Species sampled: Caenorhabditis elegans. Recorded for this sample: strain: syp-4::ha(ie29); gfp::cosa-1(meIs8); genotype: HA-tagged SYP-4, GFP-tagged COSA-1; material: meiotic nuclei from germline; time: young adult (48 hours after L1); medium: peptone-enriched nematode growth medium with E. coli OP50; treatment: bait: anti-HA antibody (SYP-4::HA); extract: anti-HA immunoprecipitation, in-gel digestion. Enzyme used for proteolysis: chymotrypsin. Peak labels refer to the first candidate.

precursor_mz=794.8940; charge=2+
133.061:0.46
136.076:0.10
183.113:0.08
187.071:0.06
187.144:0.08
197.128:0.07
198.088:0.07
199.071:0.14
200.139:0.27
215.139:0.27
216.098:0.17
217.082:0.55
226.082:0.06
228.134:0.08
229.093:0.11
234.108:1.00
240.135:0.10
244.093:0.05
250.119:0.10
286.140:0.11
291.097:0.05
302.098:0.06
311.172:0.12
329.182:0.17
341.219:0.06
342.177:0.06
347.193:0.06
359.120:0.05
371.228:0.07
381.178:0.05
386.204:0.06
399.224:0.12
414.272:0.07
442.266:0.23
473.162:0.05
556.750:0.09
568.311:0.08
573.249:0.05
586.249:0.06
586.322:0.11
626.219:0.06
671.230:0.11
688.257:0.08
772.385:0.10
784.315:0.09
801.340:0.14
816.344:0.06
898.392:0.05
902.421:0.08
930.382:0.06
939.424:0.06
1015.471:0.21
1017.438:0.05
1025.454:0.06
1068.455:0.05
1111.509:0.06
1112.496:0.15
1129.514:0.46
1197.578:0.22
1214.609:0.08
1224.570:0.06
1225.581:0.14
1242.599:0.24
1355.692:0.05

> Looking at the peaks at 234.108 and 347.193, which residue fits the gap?
The observed gap, 113.085, agrees with the residue mass of leucine or isoleucine (L/I), 113.084.

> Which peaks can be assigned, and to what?
y1 at 133.06, y2 at 234.11, y3 at 347.19, b2 at 200.14, b3 at 329.18, b4 at 442.27, b6 at 586.32, b8 at 772.39, b10 at 1015.47, b11 at 1129.51, b12 at 1242.60, b13 at 1355.69, y2-H2O at 216.10, y2-NH3 at 217.08, b2-NH3 at 183.11, b3-H2O at 311.17, b6-H2O at 568.31, b11-H2O at 1111.51, b11-NH3 at 1112.50, b11-NH3++ at 556.75, b12-NH3 at 1225.58, a4 at 414.27, a12 at 1214.61, internal-AD at 187.07, internal-IT-CO at 187.14, internal-IT-H2O at 197.13, internal-IT at 215.14, internal-EN-H2O at 226.08, internal-NL at 228.13, internal-NN at 229.09, internal-EN at 244.09, internal-NLI at 341.22, internal-NNL at 342.18, internal-DEN at 359.12, internal-KEI at 371.23, internal-DENN at 473.16

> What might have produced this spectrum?
AKEIGSADENNLITN (near certain, 99%)